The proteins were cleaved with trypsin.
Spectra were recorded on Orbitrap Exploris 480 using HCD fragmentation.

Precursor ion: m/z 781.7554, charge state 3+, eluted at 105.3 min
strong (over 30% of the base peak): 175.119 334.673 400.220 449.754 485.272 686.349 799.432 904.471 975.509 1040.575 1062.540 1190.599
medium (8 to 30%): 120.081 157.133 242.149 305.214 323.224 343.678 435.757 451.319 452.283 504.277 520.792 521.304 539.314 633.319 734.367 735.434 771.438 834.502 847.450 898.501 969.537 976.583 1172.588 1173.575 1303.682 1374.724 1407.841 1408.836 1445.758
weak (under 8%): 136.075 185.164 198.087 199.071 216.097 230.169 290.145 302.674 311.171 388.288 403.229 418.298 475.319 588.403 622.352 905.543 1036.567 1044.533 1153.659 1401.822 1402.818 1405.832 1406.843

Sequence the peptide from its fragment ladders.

The precursor at m/z 781.7554, charge 3+, has a neutral mass of 2342.244 Da.

With water plus a proton (19.018) as the starting point, the y ladder from the C-terminus reads:
y1 175.119: +156.101 = R
y2 290.145: +115.026 = possibly D
y3 403.229: +113.084 = L/I
y4 504.277: +101.048 = T
y5 633.319: +129.042 = E
y6 734.367: +101.048 = T
y7 847.450: +113.083 = L/I
y8 904.471: +57.021 = G
y9 975.509: +71.038 = A
y10 1062.540: +87.031 = S
y11 1190.599: +128.059 = Q
y12 1303.682: +113.083 = L/I
y13 1374.724: +71.042 = A
y14 1445.758: +71.034 = A
Step from the final y ion to the whole peptide (MH+): 897.49 = a gap (residues unknown)

b series, N-terminal end first, starting from the mass of a proton (1.007):
b1 452.283: +451.276 = F with the terminal +304.21
b2 539.314: +87.031 = S
b3 686.349: +147.035 = M(+15.99)
b4 799.432: +113.083 = L/I
b5 898.501: +99.069 = V
b6 969.537: +71.036 = A
b7 1040.575: +71.038 = A
b8 1153.659: +113.084 = L/I

That gives [TMTpro]-FSM[Oxidation]LVAALQSAGLTETL[115.026]R; these steps do not settle the rest. Mass does not tell L from I, so L stands for either.

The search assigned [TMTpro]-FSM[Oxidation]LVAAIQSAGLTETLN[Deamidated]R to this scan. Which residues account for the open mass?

115.026: N[Deamidated], 115.027 by calculation
Calculated mass 2342.248 Da; observed 2342.244 Da.

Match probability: 99%
Annotation:
120.081 F immonium
175.119 y1
198.087 int(QS-18)
216.097 int(QS)
242.149 int(IQ)
290.145 y2
305.214 intact tag
400.220 int(AIQS)
403.229 y3
452.283 b1
504.277 y4
521.304 b2-18
539.314 b2
622.352 b3-64
633.319 y5
686.349 b3
734.367 y6
735.434 b4-64
771.438 a4
799.432 b4
834.502 b5-64
847.450 y7
898.501 b5
904.471 y8
905.543 b6-64
969.537 b6
975.509 y9
976.583 b7-64
1040.575 b7
1044.533 y10-18
1062.540 y10
1153.659 b8
1172.588 y11-18
1173.575 y11-17
1190.599 y11
1303.682 y12
1374.724 y13
1445.758 y14